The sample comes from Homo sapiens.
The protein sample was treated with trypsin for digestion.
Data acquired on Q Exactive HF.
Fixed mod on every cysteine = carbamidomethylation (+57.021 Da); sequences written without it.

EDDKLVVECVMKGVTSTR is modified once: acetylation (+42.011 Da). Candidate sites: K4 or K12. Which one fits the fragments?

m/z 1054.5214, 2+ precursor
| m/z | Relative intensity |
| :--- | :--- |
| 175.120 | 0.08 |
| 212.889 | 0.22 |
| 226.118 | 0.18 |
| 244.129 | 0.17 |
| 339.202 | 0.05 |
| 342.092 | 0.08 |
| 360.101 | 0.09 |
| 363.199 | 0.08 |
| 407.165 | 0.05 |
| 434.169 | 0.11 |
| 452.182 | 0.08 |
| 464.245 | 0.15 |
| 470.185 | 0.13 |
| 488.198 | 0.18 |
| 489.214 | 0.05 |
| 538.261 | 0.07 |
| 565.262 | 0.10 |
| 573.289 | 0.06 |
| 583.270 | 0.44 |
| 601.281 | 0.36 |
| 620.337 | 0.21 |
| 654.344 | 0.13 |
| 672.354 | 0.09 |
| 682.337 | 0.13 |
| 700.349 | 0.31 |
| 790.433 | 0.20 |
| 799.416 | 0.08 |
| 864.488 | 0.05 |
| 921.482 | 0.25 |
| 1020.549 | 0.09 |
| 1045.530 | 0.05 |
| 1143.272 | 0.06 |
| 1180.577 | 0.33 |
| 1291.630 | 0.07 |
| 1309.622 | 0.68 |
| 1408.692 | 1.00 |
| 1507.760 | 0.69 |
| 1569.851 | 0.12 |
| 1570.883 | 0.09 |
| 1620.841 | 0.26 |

Evidence: y11 at 1309.622, y12 at 1408.692 and y13 at 1507.760. Fits K12. Does not fit K4. The answer is K12, corresponding to EDDKLVVECVMK[+42.0106]GVTSTR.

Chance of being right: 99%
Matched peaks:
y1: 175.120
y3: 363.199
y4: 464.245
y6: 620.337
y7: 790.433
y8: 921.482
y9: 1020.549
y10: 1180.577
y11: 1309.622
y12: 1408.692
y13: 1507.760
y14: 1620.841
b3: 360.101
b4: 488.198
b5: 601.281
b6: 700.349
b7: 799.416
b3-18: 342.092
b4-18: 470.185
b5-18: 583.270
b6-18: 682.337
a5: 573.289
a6: 672.354
int. DK: 244.129